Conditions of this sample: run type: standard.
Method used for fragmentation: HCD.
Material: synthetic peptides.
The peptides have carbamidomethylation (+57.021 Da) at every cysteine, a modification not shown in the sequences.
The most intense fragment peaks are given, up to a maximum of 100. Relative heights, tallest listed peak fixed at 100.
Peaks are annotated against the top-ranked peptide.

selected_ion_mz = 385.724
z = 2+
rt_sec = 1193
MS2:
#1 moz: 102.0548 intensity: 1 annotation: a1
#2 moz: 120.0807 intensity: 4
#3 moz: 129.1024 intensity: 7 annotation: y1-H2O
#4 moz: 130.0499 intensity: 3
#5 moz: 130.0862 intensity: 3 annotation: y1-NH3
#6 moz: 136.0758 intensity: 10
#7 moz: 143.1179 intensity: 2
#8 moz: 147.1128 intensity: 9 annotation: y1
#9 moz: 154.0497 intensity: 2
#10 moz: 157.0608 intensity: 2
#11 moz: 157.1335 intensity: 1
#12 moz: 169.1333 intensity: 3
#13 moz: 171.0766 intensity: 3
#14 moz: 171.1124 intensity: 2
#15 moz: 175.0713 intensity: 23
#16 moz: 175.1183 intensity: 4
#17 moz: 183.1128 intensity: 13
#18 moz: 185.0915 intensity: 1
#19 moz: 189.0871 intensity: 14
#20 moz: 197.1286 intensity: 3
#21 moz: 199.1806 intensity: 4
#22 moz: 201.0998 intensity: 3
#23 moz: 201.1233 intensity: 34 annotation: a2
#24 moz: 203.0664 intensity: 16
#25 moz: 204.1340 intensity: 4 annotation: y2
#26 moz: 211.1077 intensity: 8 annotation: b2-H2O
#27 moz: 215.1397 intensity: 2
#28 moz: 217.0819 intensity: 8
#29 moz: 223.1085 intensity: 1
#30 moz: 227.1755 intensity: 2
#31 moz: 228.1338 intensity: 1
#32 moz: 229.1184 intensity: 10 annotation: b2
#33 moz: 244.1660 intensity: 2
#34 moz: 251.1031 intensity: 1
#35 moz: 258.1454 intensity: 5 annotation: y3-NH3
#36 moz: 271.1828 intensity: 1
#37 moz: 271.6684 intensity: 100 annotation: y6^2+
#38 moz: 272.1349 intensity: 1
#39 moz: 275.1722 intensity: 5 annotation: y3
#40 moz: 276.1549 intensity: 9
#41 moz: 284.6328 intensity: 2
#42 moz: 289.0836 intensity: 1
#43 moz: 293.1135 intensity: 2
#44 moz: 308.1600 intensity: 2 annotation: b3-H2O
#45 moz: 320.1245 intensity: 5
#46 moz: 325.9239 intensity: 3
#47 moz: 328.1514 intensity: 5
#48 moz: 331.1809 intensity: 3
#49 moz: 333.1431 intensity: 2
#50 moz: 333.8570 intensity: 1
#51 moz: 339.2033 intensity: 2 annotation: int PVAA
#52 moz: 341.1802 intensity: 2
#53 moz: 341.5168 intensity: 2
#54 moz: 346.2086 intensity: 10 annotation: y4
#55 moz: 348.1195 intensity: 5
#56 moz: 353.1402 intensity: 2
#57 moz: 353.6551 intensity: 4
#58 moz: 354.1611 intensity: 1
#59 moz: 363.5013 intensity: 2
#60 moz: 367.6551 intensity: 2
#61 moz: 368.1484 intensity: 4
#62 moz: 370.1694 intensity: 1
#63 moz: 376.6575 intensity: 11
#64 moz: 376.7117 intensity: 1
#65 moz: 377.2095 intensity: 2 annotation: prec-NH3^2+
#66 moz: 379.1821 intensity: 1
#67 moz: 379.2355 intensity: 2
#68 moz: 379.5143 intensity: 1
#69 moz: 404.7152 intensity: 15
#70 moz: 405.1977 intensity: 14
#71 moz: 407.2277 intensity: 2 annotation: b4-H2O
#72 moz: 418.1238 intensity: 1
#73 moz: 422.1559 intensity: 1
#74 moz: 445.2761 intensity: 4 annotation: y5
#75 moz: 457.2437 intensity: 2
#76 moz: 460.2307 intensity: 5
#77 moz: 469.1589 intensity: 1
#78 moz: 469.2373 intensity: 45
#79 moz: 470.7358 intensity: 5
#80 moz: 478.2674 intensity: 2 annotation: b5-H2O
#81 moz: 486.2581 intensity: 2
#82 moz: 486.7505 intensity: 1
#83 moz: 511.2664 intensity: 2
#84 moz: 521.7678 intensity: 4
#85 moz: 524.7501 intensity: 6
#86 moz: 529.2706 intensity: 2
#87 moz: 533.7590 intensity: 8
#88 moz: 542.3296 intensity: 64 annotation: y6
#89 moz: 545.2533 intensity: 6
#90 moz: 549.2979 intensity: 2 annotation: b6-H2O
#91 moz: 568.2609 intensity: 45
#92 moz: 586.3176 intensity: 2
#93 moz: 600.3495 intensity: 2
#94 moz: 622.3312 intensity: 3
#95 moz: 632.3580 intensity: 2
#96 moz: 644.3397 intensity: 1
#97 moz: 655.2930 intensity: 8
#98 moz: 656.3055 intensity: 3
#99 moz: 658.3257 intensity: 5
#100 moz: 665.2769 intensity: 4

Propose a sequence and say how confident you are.
#1 EVPVAAGK	99%

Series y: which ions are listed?
y1, y2, y3, y4, y5 and y6.

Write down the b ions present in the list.
b2.